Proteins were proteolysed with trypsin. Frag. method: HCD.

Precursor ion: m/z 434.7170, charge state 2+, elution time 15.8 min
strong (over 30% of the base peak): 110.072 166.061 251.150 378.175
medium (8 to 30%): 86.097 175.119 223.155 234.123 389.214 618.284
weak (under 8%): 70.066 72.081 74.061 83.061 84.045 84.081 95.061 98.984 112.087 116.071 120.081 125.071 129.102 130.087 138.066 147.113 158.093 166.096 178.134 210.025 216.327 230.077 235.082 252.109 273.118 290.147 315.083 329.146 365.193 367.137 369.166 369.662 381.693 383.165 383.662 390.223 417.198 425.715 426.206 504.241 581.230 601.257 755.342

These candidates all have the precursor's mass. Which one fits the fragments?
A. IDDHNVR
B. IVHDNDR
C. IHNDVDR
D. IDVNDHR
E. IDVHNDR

Option C, IHNDVDR. Ion types: b and y; matched: 3 for A, 4 for B, 9 for C, 3 for D and 4 for E.

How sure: 0.99
Ions assigned:
- 175.119: y1
- 290.147: y2
- 389.214: y3
- 504.241: y4
- 618.284: y5
- 755.342: y6
- 378.175: y6^2
- 251.150: b2
- 365.193: b3
- 158.093: y1-NH3
- 273.118: y2-NH3
- 601.257: y5-NH3
- 369.166: y6-H2O^2
- 369.662: y6-NH3^2
- 223.155: a2
- 425.715: parent-H2O^2
- 426.206: parent-NH3^2
- 230.077: int(ND)
- 252.109: int(HN)
- 329.146: int(NDV)
- 367.137: int(HND)
- 72.081: V immonium
- 86.097: L/I immonium
- 110.072: H immonium
- 112.087: R-NH3 immonium